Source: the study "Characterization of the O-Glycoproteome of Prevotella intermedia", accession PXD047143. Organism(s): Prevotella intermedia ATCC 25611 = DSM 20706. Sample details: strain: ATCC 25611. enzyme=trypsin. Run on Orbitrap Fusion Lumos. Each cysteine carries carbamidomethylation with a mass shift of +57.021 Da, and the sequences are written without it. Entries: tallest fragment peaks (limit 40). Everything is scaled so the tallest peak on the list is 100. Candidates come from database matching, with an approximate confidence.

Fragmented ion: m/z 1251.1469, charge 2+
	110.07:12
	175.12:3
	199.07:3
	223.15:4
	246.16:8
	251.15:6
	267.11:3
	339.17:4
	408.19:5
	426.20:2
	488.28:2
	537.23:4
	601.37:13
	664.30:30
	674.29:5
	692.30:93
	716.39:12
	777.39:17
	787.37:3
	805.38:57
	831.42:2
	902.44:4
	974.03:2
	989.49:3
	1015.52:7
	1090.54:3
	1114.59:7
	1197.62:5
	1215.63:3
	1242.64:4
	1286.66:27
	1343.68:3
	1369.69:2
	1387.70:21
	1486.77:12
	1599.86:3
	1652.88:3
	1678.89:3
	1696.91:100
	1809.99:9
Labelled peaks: 175.12 -> y1 +R, 246.16 -> y2 +A, 488.28 -> y4 +LE, 601.37 -> y5 +I, 716.39 -> y6 +D, 831.42 -> y7 +D, 989.49 -> y9 +SA, 1090.54 -> y10 +T, 1286.66 -> y12 +PV, 1387.70 -> y13 +T, 1486.77 -> y14 +V, 1696.91 -> y16 +PI, 1809.99 -> y17 +L, 974.03 -> y18²⁺ +H, 339.17 -> b3 +(pyro)-ENL, 426.20 -> b4 +S, 692.30 -> b6 +EH, 805.38 -> b7 +L, 902.44 -> b8 +P, 1015.52 -> b9 +I, 1114.59 -> b10 +V, 1215.63 -> b11 +T, 1369.69 -> y13-H2O, 1678.89 -> y16-H2O, 408.19 -> b4-H2O, 537.23 -> b5-H2O, 674.29 -> b6-H2O, 787.37 -> b7-H2O, 1197.62 -> b11-H2O, 664.30 -> a6, 777.39 -> a7, 1242.64 -> prec-NH3²⁺, 223.15 -> int HL-CO, 251.15 -> int HL, 267.11 -> int EH, 110.07 -> imm(H)
Peptide: (pyro)-ENLSEHLPIVTPVTSADDILEAR
Conf.: 0.70
Runners-up: something unlisted (prob. 0.30)
Neutral mass: 2500.279 Da